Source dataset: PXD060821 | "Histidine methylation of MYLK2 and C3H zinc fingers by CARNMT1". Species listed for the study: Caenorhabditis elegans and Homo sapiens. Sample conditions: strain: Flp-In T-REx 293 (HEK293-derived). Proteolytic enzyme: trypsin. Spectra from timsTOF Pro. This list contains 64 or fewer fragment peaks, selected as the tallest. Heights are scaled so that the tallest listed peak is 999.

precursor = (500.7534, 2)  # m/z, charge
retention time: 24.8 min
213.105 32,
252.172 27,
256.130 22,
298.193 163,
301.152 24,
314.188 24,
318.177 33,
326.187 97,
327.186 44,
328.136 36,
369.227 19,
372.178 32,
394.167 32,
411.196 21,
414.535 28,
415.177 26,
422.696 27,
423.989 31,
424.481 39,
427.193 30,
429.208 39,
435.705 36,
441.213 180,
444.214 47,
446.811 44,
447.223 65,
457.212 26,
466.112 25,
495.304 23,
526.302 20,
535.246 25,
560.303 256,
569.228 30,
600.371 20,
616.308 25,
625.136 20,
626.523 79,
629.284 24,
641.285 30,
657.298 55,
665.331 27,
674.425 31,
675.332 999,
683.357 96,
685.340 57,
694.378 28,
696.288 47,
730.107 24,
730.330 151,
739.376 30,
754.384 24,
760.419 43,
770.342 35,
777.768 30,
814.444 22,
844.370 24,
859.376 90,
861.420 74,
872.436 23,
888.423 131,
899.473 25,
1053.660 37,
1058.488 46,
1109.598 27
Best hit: (+26)-LWDLENGK (confidence 0.85)
Bond coverage: 5 of 7 | From protein: Superkiller complex protein 8 (SKIC8, Q9GZS3) | Protein's organism: Homo sapiens | Measured neutral mass: 999.492 Da
Marked peaks: [(318.177, "y3"), (447.223, "y4"), (560.303, "y5"), (675.332, "y6"), (861.420, "y7"), (326.187, "b2"), (441.213, "b3"), (301.152, "y3-NH3"), (429.208, "y4-H2O"), (422.696, "y7-NH3²⁺"), (665.331, "b5-H2O"), (298.193, "a2")]